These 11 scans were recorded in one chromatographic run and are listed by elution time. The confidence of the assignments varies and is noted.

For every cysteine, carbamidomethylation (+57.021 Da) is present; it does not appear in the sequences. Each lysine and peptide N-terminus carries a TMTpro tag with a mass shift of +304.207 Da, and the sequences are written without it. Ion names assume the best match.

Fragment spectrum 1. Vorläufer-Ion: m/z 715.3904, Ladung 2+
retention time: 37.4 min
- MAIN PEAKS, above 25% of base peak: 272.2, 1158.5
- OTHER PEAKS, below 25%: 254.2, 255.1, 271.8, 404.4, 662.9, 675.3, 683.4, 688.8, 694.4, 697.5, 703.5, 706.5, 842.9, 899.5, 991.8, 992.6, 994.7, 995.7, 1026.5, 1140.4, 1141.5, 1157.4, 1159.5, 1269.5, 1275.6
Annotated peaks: 272.2 (y2+ +PR) | 404.4 (b1+ +V) | 703.5 (b4+ +NGQ) | 899.5 (b6+ +PV) | 1158.5 (b9+ +GSD) | 254.2 (y2-H2O+) | 1141.5 (b9-NH3+) | 706.5 (parent-H2O++) | 1159.5 (b9+ isotope)
Proposed peptide: VNGQPVGSDPR (85%)
Modified residues: only the fixed ones
Chemical formula: C54[13C]7H101N17[15N]2O20
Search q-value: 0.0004
From protein: MAGUK p55 subfamily member 2 (Mpp2, Q9WV34)
Organism: Mus musculus
Neutral mass: 1428.766 Da
Residues the ladder does not order: N2-Q4, P5-V6, G7-D9, P10-R11

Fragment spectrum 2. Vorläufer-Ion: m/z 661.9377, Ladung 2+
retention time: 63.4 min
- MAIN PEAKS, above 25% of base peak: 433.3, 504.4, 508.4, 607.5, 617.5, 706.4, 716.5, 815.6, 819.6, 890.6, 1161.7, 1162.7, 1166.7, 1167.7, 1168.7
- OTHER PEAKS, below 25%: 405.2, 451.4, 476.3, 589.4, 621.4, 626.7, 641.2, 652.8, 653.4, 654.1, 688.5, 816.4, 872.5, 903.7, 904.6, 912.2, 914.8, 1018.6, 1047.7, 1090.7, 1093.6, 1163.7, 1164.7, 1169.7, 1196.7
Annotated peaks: 451.4 (y1+ +K) | 508.4 (y2+ +G) | 607.5 (y3+ +V) | 706.4 (y4+ +V) | 819.6 (y5+ +L) | 890.6 (y6+ +A) | 433.3 (b1+ +Q) | 504.4 (b2+ +A) | 617.5 (b3+ +L) | 716.5 (b4+ +V) | 815.6 (b5+ +V) | 872.5 (b6+ +G) | 476.3 (a2+) | 652.8 (parent-H2O++)
Proposed peptide: QALVVGK (99%)
Modified residues: only the fixed ones
Chemical formula: C48[13C]14H109N11[15N]4O15
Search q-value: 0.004
Neutral mass: 1321.861 Da
Residues the ladder does not order: none

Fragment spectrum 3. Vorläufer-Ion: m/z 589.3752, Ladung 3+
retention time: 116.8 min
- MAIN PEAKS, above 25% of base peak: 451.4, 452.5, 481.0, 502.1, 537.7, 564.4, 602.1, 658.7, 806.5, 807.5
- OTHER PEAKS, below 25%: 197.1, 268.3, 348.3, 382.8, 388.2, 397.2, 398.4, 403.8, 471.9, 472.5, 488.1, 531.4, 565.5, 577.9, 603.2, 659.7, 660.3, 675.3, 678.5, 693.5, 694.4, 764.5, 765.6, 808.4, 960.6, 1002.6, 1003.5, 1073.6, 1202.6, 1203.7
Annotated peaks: 451.4 (y1+ +K) | 564.4 (y2+ +L) | 693.5 (y3+ +E) | 764.5 (y4+ +A) | 960.6 (y6+ +PV) | 481.0 (y6++) | 531.4 (b2+ +LL) | 678.5 (b3+ +F) | 806.5 (b4+ +Q) | 403.8 (b4++) | 1002.6 (b6+ +PV) | 502.1 (b6++) | 1073.6 (b7+ +A) | 537.7 (b7++) | 1202.6 (b8+ +E) | 602.1 (b8++) | 658.7 (b9++ +L) | 471.9 (y6-H2O++) | 565.5 (y2+ isotope) | 694.4 (y3+ isotope) | 765.6 (y4+ isotope) | 807.5 (b4+ isotope) | 1003.5 (b6+ isotope) | 1203.7 (b8+ isotope)
Proposed peptide: LLFQPVAELK (99%)
Modified residues: only the fixed ones
Chemical formula: C72[13C]14H142N14[15N]4O20
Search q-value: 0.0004
From protein: ATP-dependent 6-phosphofructokinase, platelet type (Pfkp, Q9WUA3)
Organism: Mus musculus
Neutral mass: 1765.104 Da
Residues the ladder does not order: L1-L2, P5-V6

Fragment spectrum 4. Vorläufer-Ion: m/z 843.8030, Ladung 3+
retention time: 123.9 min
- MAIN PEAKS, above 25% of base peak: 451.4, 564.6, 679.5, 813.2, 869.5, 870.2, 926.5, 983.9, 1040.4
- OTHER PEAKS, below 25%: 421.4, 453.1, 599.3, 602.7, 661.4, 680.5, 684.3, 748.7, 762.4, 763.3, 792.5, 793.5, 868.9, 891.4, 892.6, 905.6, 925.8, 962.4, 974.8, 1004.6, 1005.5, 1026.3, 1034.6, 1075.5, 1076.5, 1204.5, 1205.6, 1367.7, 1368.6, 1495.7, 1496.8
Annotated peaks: 451.4 (y1+ +K) | 564.6 (y2+ +I) | 679.5 (y3+ +D) | 792.5 (y4+ +L) | 905.6 (y5+ +L) | 1034.6 (y6+ +E) | 891.4 (b5+) | 1004.6 (b6+ +L) | 1075.5 (b7+ +A) | 1204.5 (b8+ +E) | 602.7 (b8++) | 1367.7 (b9+ +Y) | 684.3 (b9++) | 1495.7 (b10+ +Q) | 813.2 (b11++ +E) | 869.5 (b12++ +L) | 925.8 (b13++ +L) | 983.9 (b14++ +D) | 1040.4 (b15++ +I) | 661.4 (y3-H2O+) | 680.5 (y3+ isotope) | 793.5 (y4+ isotope) | 892.6 (b5+ isotope) | 1005.5 (b6+ isotope) | 1076.5 (b7+ isotope) | 1205.6 (b8+ isotope) | 1368.6 (b9+ isotope)
Proposed peptide: AMQQQLAEYQELLDIK (99%)
Modified residues: only the fixed ones
Chemical formula: C100[13C]14H187N23[15N]4O34S
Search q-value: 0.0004
From protein: Lamin-B2 (Lmnb2, P21619)
Organism: Mus musculus
Neutral mass: 2528.387 Da
Residues the ladder does not order: A1-Q5

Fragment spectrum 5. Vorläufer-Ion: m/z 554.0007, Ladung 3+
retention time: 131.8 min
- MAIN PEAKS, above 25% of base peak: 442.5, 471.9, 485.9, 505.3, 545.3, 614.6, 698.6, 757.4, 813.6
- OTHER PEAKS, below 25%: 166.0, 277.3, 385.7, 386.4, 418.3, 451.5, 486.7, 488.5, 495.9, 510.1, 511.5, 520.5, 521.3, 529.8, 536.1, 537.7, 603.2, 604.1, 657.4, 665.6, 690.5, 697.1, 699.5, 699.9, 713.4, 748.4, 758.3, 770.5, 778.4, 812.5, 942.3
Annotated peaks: 603.2 (y6+) | 690.5 (y7+ +S) | 418.3 (b1+ +I) | 657.4 (b4+ +APA) | 770.5 (b5+ +L) | 442.5 (b6++ +I) | 485.9 (b7++ +S) | 614.6 (b10++ +SGI) | 757.4 (b13++ +SVV) | 520.5 (b8-H2O++) | 698.6 (b12-H2O++)
Proposed peptide: IAPALISSGISVVE (90%)
Modified residues: only the fixed ones
Chemical formula: C69[13C]7H131N15[15N]2O23
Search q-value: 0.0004
From protein: Gamma-enolase (Eno2, P17183)
Organism: Mus musculus
Neutral mass: 1658.980 Da
Residues the ladder does not order: A2-A4, G9-I10, S11-V13

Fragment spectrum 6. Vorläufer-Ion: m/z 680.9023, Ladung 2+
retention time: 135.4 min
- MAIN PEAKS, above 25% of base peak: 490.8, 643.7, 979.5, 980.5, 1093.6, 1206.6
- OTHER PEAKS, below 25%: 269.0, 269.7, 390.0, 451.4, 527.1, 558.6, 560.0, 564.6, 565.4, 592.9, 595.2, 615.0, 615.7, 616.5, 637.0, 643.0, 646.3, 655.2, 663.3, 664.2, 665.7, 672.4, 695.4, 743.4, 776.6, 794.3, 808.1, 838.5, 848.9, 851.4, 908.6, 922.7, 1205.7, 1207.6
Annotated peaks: 269.0 (y2+ +LH) | 565.4 (b2+ +LF) | 979.5 (b5+ +VWE) | 1205.7 (b7+ +IL) | 646.3 (b3-H2O+)
Proposed peptide: LFVWEILH (60%)
Neutral mass: 1359.790 Da

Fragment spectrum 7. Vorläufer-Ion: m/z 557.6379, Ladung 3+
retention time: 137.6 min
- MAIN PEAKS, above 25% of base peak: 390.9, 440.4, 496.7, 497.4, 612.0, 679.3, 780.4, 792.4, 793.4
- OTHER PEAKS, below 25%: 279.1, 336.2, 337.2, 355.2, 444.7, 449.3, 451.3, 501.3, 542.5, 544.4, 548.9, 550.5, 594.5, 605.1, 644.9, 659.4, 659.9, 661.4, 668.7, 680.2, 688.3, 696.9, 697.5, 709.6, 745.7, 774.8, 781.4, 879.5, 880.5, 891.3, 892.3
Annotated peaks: 279.1 (y2+ +PY) | 336.2 (y3+ +G) | 449.3 (y4+ +L) | 679.3 (y6+ +ET) | 792.4 (y7+ +L) | 891.3 (y8+ +V) | 355.2 (b4++) | 780.4 (b5+ +A) | 390.9 (b5++) | 879.5 (b6+ +V) | 440.4 (b6++) | 496.7 (b7++ +L) | 612.0 (b9++ +ET) | 668.7 (b10++ +L) | 696.9 (b11++ +G) | 745.7 (b12++ +P) | 661.4 (y6-H2O+) | 659.4 (b10-H2O++) | 680.2 (y6+ isotope) | 781.4 (b5+ isotope) | 880.5 (b6+ isotope)
Proposed peptide: FADAAVLETLGPY (99%)
Modified residues: only the fixed ones
Chemical formula: C72[13C]7H120N14[15N]2O23
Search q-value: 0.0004
From protein: Retinol-binding protein 3 (Rbp3, P49194)
Organism: Mus musculus
Neutral mass: 1669.892 Da
Residues the ladder does not order: F1-A4, E8-T9

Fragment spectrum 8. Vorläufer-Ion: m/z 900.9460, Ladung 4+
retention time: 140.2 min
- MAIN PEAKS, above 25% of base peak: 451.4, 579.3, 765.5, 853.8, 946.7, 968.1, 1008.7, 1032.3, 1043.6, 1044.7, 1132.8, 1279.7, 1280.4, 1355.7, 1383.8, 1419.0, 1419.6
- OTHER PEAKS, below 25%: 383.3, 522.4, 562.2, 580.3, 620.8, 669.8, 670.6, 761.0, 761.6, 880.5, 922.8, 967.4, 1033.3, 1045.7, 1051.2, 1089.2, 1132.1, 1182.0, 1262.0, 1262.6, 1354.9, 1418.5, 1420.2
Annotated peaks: 451.4 (y1+ +K) | 579.3 (y2+ +Q) | 765.5 (y3+ +W) | 383.3 (y3++) | 967.4 (y13++) | 1032.3 (y14++ +E) | 1132.1 (y16++ +SI) | 1182.0 (y17++ +V) | 1279.7 (y19++ +PV) | 880.5 (b5+) | 1043.6 (b6+ +Y) | 1262.0 (b19++) | 1354.9 (b20++ +W) | 1419.0 (b22++ +GA) | 522.4 (b6++ or b2-NH3+) | 580.3 (y2+ isotope)
Proposed peptide: SFVQNYPVVSIEDPFDQDDWGAWQK plus a sodium ion in place of a proton (+21.982 Da), site not determined (40%)
Neutral mass: 3599.755 Da

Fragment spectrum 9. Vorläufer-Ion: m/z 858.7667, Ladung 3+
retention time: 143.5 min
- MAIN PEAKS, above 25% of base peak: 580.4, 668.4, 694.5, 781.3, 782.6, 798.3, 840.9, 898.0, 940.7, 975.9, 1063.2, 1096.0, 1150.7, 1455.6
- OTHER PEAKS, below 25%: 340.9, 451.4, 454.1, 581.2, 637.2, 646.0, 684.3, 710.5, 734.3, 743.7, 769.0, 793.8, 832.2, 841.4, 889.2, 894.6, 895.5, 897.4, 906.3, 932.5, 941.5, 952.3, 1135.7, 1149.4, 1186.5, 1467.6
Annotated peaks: 451.4 (y1+ +K) | 580.4 (y2+ +E) | 637.2 (y3+ +G) | 694.5 (y4+ +G) | 781.3 (y5+ +S) | 894.6 (y6+ +L) | 906.3 (b6+) | 1149.4 (b8+ +QD) | 668.4 (b9++ +W) | 734.3 (b10++ +M) | 840.9 (b12++ +DV) | 897.4 (b13++ +L) | 940.7 (b14++ +S) | 782.6 (b11-H2O++) | 832.2 (b12-H2O++) | 581.2 (y2+ isotope)
Proposed peptide: GGWDSVQDWMDVLSGGEK (90%)
Modified residues: only the fixed ones
Chemical formula: C101[13C]14H174N24[15N]4O36S
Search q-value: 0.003
From protein: ATP-binding cassette sub-family D member 3 (Abcd3, P55096)
Organism: Mus musculus
Neutral mass: 2573.278 Da
Residues the ladder does not order: G1-V6, Q7-D8, D11-V12

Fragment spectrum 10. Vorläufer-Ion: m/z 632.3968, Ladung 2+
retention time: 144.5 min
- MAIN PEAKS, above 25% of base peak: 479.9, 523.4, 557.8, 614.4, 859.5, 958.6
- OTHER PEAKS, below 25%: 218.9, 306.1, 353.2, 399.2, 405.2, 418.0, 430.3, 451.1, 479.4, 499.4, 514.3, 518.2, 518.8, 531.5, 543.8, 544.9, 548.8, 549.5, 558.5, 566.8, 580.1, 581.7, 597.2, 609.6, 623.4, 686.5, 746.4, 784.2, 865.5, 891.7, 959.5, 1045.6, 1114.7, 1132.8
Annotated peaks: 306.1 (y3+ +SSI) | 405.2 (y4+ +V) | 518.2 (y5+ +I) | 531.5 (b2+ +LI) | 746.4 (b4+ +SQ) | 859.5 (b5+ +I) | 958.6 (b6+ +V) | 1045.6 (b7+ +S) | 514.3 (b2-NH3+) | 1114.7 (b8-H2O+) | 623.4 (parent-H2O++) | 959.5 (b6+ isotope)
Proposed peptide: LISQIVSSI (99%)
Modified residues: only the fixed ones
Chemical formula: C51[13C]7H103N11[15N]2O17
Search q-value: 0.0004
Neutral mass: 1262.779 Da
Residues the ladder does not order: L1-I2, S3-Q4, S8-I9

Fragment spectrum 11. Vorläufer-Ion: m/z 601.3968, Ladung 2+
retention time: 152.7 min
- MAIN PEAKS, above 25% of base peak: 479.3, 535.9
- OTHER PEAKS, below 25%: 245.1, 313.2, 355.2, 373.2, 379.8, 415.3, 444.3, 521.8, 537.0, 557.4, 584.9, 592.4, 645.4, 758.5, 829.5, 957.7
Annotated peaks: 245.1 (y2+ +LI) | 373.2 (y3+ +Q) | 444.3 (y4+ +A) | 557.4 (y5+ +L) | 645.4 (b4+) | 758.5 (b5+ +L) | 829.5 (b6+ +A) | 957.7 (b7+ +Q) | 355.2 (y3-H2O+) | 592.4 (parent-H2O++)
Proposed peptide: ALGVLAQLI (99%)
Modified residues: only the fixed ones
Chemical formula: C50[13C]7H101N11[15N]2O14
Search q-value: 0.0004
From protein: Citrate synthase, mitochondrial (Cs, Q9CZU6)
Organism: Mus musculus
Neutral mass: 1200.779 Da
Residues the ladder does not order: A1-V4

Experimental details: Source organism: Mus musculus. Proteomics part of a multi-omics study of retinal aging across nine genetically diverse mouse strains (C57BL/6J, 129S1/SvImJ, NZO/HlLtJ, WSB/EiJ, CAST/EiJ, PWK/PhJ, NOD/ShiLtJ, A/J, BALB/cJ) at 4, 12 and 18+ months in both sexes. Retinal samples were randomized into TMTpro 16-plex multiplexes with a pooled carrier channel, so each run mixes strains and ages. Conditions of this sample: material: retina; mixed conditions: nine mouse strains at 4, 12 and 18 months, both sexes, plus pooled carrier channel. Protein digestion was performed with trypsin. Fragmentation was carried out by CID, with Orbitrap Eclipse as the instrument. Expect fragment mass errors of up to 0.5 m/z.